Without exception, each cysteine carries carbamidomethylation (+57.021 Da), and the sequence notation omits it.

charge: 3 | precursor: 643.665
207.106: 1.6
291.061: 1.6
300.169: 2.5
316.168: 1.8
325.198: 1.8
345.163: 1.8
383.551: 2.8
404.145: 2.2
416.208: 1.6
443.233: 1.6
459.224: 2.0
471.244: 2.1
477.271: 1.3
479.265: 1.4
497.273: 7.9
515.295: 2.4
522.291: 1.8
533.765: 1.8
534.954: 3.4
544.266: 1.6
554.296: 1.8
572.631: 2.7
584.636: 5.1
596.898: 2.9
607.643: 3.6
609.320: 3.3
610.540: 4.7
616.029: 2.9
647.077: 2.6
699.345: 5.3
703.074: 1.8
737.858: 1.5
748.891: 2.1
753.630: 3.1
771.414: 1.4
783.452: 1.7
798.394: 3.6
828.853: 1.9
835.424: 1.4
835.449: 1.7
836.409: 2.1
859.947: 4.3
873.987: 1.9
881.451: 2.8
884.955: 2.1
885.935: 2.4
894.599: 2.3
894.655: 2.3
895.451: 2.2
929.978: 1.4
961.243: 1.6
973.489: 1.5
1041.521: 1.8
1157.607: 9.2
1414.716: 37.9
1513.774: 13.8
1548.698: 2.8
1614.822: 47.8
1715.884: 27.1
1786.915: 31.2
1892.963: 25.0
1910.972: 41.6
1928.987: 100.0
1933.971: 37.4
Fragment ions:
  443.233 y4
  881.451 y7 +K(lac)TH
  1157.607 y9 +YL
  1414.716 y11 +QE
  1513.774 y12 +V
  1614.822 y13 +T
  1715.884 y14 +T
  572.631 y14^3
  1786.915 y15 +A
  416.208 b5
  699.345 y11-NH3^2
  748.891 y12-NH3^2
  884.955 y15-H2O^2
  497.273 b6-H2O
  1928.987 prec
  477.271 internal YLK(lac)
Ranking: {"AAATTVQEYLK(lac)THPGNR": "75%"}
Neutral mass: 1927.973 Da

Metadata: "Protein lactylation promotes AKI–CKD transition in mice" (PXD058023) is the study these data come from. Species of origin: Mus musculus. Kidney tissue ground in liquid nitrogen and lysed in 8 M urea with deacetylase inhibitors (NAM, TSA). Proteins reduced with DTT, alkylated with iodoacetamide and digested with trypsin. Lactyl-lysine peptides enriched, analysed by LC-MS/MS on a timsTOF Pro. Sample conditions: material: kidney. Digestion of the proteins employed trypsin. Measured on timsTOF Pro. The software merged each recognised isotope cluster into one peak at charge 1.